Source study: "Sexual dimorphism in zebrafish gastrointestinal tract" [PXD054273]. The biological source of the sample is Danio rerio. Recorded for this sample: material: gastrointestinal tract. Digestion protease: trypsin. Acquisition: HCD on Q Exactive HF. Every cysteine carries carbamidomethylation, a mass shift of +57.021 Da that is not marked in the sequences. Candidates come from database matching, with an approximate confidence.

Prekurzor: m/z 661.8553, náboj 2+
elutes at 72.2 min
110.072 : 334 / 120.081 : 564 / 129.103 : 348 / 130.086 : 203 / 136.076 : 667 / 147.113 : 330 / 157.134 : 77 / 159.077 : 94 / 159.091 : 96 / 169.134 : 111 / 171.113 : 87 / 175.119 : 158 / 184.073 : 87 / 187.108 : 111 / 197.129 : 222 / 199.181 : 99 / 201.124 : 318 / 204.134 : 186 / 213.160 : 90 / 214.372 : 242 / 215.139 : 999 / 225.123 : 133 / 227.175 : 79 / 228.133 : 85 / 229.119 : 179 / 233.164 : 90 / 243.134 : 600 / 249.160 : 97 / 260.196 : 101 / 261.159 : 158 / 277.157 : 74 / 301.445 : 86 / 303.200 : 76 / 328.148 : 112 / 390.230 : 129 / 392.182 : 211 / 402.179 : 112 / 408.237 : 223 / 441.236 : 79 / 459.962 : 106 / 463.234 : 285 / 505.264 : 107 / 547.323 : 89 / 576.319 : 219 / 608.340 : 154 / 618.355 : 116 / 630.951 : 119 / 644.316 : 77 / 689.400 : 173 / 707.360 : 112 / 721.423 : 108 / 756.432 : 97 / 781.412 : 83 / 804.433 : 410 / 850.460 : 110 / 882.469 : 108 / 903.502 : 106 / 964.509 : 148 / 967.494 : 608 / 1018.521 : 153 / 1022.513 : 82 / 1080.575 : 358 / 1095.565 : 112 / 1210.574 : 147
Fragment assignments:
147.113,y1
204.134,y2
303.200,y3
463.234,y4
576.319,y5
689.400,y6
804.433,y7
967.494,y8
1080.575,y9
243.134,b2
129.103,y1-18
130.086,y1-17
187.108,y2-17
225.123,b2-18
215.139,a2
199.181,int(II-28)
201.124,int(DL-28)
227.175,int(II)
229.119,int(DL)
249.160,int(IY-28)
277.157,int(IY)
392.182,int(IYD)
505.264,int(IIYD)
136.076,immonium Y
ID: EIIYDLLCVGK, almost certain
Calculated monoisotopic mass: 1321.6952 Da
Error: +0.7 ppm
Explained intensity: 56%
Cleavages seen: 9 of 10
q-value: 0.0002
Protein's organism: Danio rerio
Neutral mass: 1321.696 Da